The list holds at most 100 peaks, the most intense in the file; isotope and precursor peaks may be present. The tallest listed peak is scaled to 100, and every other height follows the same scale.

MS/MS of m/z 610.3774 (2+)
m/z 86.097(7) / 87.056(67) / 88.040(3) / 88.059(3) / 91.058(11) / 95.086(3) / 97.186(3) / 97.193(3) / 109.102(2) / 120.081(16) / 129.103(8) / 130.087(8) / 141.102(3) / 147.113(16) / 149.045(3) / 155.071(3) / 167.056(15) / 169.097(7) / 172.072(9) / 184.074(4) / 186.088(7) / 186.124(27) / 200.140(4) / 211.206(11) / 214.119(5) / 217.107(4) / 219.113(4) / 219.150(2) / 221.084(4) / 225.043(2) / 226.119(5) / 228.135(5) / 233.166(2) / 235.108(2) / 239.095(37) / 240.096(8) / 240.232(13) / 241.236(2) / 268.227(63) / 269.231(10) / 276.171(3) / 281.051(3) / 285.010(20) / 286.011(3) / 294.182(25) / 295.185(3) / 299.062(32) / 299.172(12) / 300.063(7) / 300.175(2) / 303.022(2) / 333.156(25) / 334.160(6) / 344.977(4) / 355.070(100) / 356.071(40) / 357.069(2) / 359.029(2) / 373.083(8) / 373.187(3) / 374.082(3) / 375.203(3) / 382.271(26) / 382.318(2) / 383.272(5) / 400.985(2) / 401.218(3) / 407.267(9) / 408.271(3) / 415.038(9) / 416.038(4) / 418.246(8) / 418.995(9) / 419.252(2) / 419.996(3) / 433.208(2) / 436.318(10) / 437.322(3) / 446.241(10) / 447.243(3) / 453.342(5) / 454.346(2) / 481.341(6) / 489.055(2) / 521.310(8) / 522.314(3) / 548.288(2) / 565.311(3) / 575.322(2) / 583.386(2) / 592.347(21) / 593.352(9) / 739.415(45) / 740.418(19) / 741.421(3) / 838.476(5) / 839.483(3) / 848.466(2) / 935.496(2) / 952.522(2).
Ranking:
- (myr)-GNVFANLFK (strong, 90%)
Modifications: myristoylation on the N-terminus | Chemical formula: C62H98N12O13 | Monoisotopic mass: 1218.7376 Da | Share of listed intensity explained: 49% | Bonds covered: 8 of 8 | Precursor neutral mass: 1218.740 Da
Ions assigned: 86.10 (imm(L/I)) | 87.06 (imm(N)) | 88.06 (imm(N) iso1) | 120.08 (imm(F)) | 129.10 (y1-H2O) | 130.09 (y1-NH3) | 147.11 (y1) | 240.23 (a1) | 241.24 (a1 iso1) | 268.23 (b1) | 269.23 (b1 iso1) | 276.17 (y2-H2O) | 294.18 (y2) | 295.19 (y2 iso1) | 299.17 (internal ANL) | 300.18 (internal ANL iso1) | 333.16 (internal FAN) | 334.16 (internal FAN iso1) | 375.20 (internal NLF) | 382.27 (b2) | 383.27 (b2 iso1) | 407.27 (y3) | 408.27 (y3 iso1) | 446.24 (internal FANL) | 447.24 (internal FANL iso1) | 453.34 (a3) | 454.35 (a3 iso1) | 481.34 (b3) | 521.31 (y4) | 522.31 (y4 iso1) | 575.32 (y5-NH3) | 592.35 (y5) | 593.35 (y5 iso1) | 739.42 (y6) | 740.42 (y6 iso1) | 741.42 (y6 iso2) | 838.48 (y7) | 839.48 (y7 iso1) | 935.50 (y8-NH3) | 952.52 (y8)

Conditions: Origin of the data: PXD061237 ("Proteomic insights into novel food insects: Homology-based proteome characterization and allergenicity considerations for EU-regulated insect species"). Conditions of this sample: material: dried whole insect powder. The protein sample was treated with trypsin for digestion. Note that the instrument was Q Exactive HF.